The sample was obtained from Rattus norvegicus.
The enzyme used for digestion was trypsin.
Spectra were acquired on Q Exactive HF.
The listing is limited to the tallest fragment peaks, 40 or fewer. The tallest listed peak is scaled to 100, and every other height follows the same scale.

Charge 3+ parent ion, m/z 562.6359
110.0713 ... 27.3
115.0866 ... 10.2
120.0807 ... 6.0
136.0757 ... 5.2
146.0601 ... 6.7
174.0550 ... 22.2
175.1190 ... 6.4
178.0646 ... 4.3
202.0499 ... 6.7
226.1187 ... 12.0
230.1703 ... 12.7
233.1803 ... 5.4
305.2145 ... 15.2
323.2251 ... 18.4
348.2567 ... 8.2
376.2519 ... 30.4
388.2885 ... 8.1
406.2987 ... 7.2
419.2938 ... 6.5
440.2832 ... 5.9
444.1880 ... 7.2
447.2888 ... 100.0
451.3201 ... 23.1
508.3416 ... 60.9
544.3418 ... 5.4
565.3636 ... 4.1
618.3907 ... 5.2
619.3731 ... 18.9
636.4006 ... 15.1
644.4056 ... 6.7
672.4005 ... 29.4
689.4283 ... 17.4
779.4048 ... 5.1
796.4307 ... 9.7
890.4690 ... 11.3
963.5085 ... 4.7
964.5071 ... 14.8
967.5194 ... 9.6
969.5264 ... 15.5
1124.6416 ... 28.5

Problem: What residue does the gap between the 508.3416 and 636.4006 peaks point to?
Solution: The gap comes to 128.0590. The residue that fits is glutamine (Q), residue mass 128.0586.

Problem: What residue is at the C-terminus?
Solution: Lysine (K).

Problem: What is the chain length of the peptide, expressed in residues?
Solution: Its length is 9 residues.

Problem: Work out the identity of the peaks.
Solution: int PQ 226.1187 | cleaved tag 305.2145 | a1 348.2567 | b1 376.2519 | a2 419.2938 | int PQW[Dioxidation] 444.1880 | b2 447.2888 | y1 451.3201 | y2 508.3416 | b3 544.3418 | y3-H2O 618.3907 | y3-NH3 619.3731 | y3 636.4006 | a4 644.4056 | b4 672.4005 | y4-NH3 779.4048 | y4 796.4307 | b5 890.4690

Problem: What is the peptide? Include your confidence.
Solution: [TMTpro]-AAPQW[Dioxidation]C[Carbamidomethyl]QGK[TMTpro] (prob. 90%)

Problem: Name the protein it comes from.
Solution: Myc box-dependent-interacting protein 1 (Bin1, O08839), residues 181 to 189.

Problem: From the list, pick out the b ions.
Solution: b1, b2, b3, b4 and b5.